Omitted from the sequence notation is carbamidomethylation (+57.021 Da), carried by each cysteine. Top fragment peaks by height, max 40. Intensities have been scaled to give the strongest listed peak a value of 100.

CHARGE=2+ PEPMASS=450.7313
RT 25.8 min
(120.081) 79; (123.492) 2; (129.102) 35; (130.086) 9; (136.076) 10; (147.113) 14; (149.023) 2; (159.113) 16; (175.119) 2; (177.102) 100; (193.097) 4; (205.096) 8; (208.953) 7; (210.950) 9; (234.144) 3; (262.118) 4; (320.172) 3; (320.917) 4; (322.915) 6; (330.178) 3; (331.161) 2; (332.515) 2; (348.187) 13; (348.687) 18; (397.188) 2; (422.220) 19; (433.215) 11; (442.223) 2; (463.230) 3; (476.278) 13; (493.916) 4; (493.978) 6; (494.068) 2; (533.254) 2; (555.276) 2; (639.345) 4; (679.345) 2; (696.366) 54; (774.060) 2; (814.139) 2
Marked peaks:
177.102	a2
120.081	F immonium
696.366	y6
129.102	y1-H2O
422.220	y7^2
348.687	y6^2
147.113	y1
476.278	y4
348.187	y3
136.076	Y immonium
130.086	y1-NH3
205.096	b2
639.345	y5
262.118	b3
330.178	y3-H2O
320.172	y5^2
234.144	y2
463.230	internal GYKN
442.223	parent-NH3^2
679.345	y6-NH3
331.161	y3-NH3
Peptide: GFGYKNSK
Estimated confidence: 0.99
Formula: C41H61N11O12
Monoisotopic mass: 899.4501 Da
Error: -2.3 ppm
Matched intensity: 81%
Bonds covered: 7 of 7
Taxon: Homo sapiens
Measured neutral mass: 899.448 Da
Order not shown by the fragments: none

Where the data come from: The sample was sourced from Homo sapiens. Digestion of the proteins employed trypsin. MS2 fragmentation method: HCD.